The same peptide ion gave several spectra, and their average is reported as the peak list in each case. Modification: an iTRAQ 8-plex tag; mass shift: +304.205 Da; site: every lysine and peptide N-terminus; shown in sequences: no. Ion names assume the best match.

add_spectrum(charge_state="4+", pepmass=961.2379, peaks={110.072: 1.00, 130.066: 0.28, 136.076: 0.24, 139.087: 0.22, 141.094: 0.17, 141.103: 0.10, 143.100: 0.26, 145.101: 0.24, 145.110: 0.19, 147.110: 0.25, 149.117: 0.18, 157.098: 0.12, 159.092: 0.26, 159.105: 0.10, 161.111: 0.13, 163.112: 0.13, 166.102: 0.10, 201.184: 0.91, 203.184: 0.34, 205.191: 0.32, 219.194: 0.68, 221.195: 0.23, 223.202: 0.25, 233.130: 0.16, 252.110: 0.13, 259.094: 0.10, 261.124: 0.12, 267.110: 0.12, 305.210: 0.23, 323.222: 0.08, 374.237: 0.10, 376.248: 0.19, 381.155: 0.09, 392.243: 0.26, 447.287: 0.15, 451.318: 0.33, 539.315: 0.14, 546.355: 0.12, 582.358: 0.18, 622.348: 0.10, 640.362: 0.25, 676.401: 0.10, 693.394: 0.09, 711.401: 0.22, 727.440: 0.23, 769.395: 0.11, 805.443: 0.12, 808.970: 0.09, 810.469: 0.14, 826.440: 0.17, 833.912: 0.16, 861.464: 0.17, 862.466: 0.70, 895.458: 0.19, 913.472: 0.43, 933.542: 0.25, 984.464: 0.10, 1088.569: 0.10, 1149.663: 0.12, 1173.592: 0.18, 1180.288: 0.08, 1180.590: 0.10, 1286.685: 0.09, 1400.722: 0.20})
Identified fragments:
imm H 110.072
imm Y 136.076
imm W 159.092
cleaved tag 305.210
internal NHE 381.155
b1 392.243
y1 451.318
b2 539.315
y2 582.358
b3-18 622.348
b3 640.362
y3-18 693.394
y3 711.401
y7^2+ 727.440
b10^2+ 769.395
y8^2+ 808.970
y4 810.469
b4 826.440
b11^2+ 833.912
b5-18 895.458
b5 913.472
b13^2+ 984.464
y12^2+ 1088.569
b7 1173.592
b8 1286.685
b9 1400.722
Best match: SFTWSPYLNHEWDEEYPNKVEMK
How sure: high
Formula: C156[13C]21H257N40[15N]3O50S
Theoretical neutral mass: 3840.9226 Da
Residues whose order the peaks leave open: P6-Y7, W12-D13, P17-K19

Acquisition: Biological source: Escherichia coli. How were the ions fragmented? By HCD.